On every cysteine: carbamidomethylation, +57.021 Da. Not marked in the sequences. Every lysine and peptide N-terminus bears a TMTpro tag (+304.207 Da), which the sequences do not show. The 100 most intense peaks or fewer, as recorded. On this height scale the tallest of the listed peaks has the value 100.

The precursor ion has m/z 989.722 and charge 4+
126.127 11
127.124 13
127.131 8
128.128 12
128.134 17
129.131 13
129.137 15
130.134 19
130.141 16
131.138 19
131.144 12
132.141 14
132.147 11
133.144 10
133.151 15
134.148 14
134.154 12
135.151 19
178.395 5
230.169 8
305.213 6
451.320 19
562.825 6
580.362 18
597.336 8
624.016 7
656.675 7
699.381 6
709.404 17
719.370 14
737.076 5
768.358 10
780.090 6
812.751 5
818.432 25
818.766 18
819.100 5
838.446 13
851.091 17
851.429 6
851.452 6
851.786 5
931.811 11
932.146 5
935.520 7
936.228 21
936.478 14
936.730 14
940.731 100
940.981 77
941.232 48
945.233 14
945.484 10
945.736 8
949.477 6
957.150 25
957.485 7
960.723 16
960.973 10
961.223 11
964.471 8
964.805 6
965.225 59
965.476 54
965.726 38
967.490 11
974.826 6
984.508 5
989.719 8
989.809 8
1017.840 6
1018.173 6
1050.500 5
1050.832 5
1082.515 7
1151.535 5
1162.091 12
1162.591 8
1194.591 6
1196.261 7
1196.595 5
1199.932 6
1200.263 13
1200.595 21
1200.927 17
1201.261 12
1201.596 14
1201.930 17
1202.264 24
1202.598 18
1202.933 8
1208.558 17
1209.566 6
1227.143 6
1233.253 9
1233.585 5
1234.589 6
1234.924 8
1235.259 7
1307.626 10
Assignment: EEKES(ph)EDKPEIEDVGS(ph)DEEEEK
Assignment confidence: 99%
Chemical formula: C136[13C]28H265N29[15N]8O69P2; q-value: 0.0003; Protein match: Heat shock protein HSP 90-alpha (HSP90AA1, P07900); Protein positions: 248-269; Organism: Homo sapiens; Stretches of unproven order: E1-E4, S5-D7, P9-E12, V14-S16
Fragment ions: 451.320 -> y1 | 580.362 -> y2 | 709.404 -> y3 | 838.446 -> y4 | 967.490 -> y5 | 1082.515 -> y6 | 562.825 -> b4++ | 768.358 -> b7++ | 984.508 -> b8++ | 656.675 -> b8+++ | 812.751 -> b12+++ | 851.091 -> b13+++ | 949.477 -> y5-H2O | 1151.535 -> y7-H3PO4 | 1208.558 -> y8-H3PO4 | 1307.626 -> y9-H3PO4 | 1162.091 -> y15-H3PO4++ | 597.336 -> b5-H3PO4++ | 719.370 -> b7-H3PO4++ | 935.520 -> b8-H3PO4++ | 1227.143 -> b13-H3PO4++ | 965.225 -> prec-H3PO4++++ | 989.719 -> prec++++ | 305.213 -> intact tag | 126.127 -> tag reporter | 127.124 -> tag reporter | 127.131 -> tag reporter | 128.128 -> tag reporter | 128.134 -> tag reporter | 129.131 -> tag reporter | 129.137 -> tag reporter | 130.134 -> tag reporter | 130.141 -> tag reporter | 131.138 -> tag reporter | 131.144 -> tag reporter | 132.141 -> tag reporter | 132.147 -> tag reporter | 133.144 -> tag reporter | 133.151 -> tag reporter | 134.148 -> tag reporter | 134.154 -> tag reporter | 135.151 -> tag reporter | 851.429 -> b13+++ M+1 | 965.476 -> prec-H3PO4++++ M+1 | 965.726 -> prec-H3PO4++++ M+2 | 1162.591 -> y15-H3PO4++ M+1 | 1209.566 -> y8-H3PO4 M+1

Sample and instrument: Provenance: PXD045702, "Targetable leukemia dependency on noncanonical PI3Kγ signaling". Organism: Homo sapiens. Peptides were generated by digestion with trypsin. Mass spectrometer Orbitrap Fusion Lumos, fragmentation HCD.